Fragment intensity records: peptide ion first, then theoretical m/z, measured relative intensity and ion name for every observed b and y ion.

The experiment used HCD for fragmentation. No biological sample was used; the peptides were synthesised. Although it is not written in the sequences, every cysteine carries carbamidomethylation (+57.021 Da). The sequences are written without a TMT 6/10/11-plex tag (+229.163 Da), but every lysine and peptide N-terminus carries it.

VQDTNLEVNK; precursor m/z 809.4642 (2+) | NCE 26
329.239, 480 b1
376.276, 230 y1
457.297, 200 b2
490.319, 320 y2
572.324, 999 b3
589.387, 350 y3
645.349, 40 y9^2
673.372, 110 b4
718.430, 230 y4
831.514, 140 y5
900.499, 160 b6
945.557, 120 y6
1029.541, 380 b7
1046.604, 859 y7
1128.610, 210 b8
1161.631, 200 y8
1242.653, 140 b9
1289.690, 400 y9

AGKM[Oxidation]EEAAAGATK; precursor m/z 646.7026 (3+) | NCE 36
301.207, 190 b1
358.247, 70 b3^2
376.276, 460 y1
431.765, 50 b4^2
477.323, 500 y2
496.286, 100 b5^2
548.361, 220 y3
560.807, 340 b6^2
596.326, 360 b7^2
605.382, 999 y4
631.844, 350 b8^2
667.363, 230 b9^2
676.419, 729 y5
695.874, 100 b10^2
731.392, 100 b11^2
747.456, 509 y6
781.916, 90 b12^2
818.493, 420 y7
947.536, 180 y8
1076.578, 140 y9
1562.825, 90 b12

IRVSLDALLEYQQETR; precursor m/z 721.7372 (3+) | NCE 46
175.119, 220 y1
250.181, 80 b2^2
276.167, 280 y2
299.716, 10 b3^2
343.254, 40 b1
399.774, 20 b5^2
405.209, 50 y3
457.287, 999 b6^2
492.806, 210 b7^2
499.355, 30 b2
533.268, 70 y4
549.348, 150 b8^2
605.890, 50 b9^2
661.326, 60 y5
670.411, 50 b10^2
685.456, 30 b4
798.540, 20 b5
824.390, 120 y6
913.567, 330 b6
953.432, 100 y7
984.604, 100 b7
1066.516, 60 y8
1097.688, 40 b8
1179.600, 10 y9
1250.638, 20 y10

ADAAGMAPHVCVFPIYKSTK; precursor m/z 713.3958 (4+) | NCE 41
301.207, 100 b1
376.276, 320 y1
416.234, 250 b2
461.310, 80 y4^2
477.323, 100 y2
487.271, 130 b3
526.263, 509 b9^2
542.842, 140 y5^2
558.308, 150 b4
564.355, 230 y3
575.797, 120 b10^2
599.384, 50 y6^2
615.330, 999 b5
646.374, 20 y12^3
647.910, 689 y7^2
655.813, 140 b11^2
705.347, 40 b12^2
721.445, 350 y8^2
746.370, 759 b6
770.979, 80 y9^2
778.881, 20 b13^2
817.408, 999 b7
850.994, 150 y10^2
900.528, 70 y11^2
914.460, 20 b8
921.613, 80 y4
1051.519, 20 b9
1084.677, 80 y5
1197.761, 30 y6
1294.813, 130 y7
1441.882, 30 y8

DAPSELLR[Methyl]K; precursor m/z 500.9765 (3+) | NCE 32
273.700, 20 y2^2
345.197, 300 b1
376.276, 509 y1
386.784, 769 y4^2
416.234, 240 b2
451.305, 20 y5^2
513.287, 30 b3
543.348, 260 y7^2
563.327, 130 b8^2
578.866, 999 y8^2
600.319, 140 b4
729.362, 649 b5
842.446, 290 b6
955.530, 80 b7